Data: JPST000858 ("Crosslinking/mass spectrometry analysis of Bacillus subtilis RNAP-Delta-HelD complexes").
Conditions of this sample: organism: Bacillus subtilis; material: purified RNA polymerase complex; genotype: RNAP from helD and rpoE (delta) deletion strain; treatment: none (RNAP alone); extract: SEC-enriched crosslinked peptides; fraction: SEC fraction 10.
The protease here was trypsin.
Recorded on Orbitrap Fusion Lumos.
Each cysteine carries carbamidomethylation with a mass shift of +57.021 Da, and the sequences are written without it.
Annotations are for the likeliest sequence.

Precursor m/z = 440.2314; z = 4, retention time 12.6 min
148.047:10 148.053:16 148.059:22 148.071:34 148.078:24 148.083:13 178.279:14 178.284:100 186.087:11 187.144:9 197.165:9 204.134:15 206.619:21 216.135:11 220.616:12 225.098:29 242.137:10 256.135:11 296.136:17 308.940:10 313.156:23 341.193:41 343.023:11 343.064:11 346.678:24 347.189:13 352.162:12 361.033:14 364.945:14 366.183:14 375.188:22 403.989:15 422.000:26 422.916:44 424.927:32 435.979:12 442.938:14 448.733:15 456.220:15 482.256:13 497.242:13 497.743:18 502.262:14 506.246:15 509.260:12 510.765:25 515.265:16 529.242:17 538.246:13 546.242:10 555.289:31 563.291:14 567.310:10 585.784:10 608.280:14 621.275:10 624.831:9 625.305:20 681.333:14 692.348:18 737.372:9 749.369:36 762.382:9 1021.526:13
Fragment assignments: 204.13 is y(2), 216.14 is b(2), 220.62 is b(4)^2+, 256.14 is b(5)^2+, 296.14 is int. SHA, 313.16 is b(6)^2+, 341.19 is y(3), 346.68 is y(6)^2+, 352.16 is int. HVD, 366.18 is y(7)-18^2+, 375.19 is y(7)^2+, 435.98 is parent-17^4+, 448.73 is b(9)^2+, 456.22 is y(4), 482.26 is y(9)^2+, 510.77 is y(10)^2+, 555.29 is y(5), 567.31 is y(11)^2+, 608.28 is b(6)-17, 625.31 is b(6), 692.35 is y(6), 749.37 is y(7)
Peptide: SKSHANIGTIGHVDHGK
Chance of being right: 0.99
Mods: none
Molecular formula: C74H120N26O24
Theoretical neutral mass: 1756.8969 Da
Mass error: -0.2 ppm
Explained intensity: 36%
Stretches of unproven order: S1-K2, S3-H4, G16-K17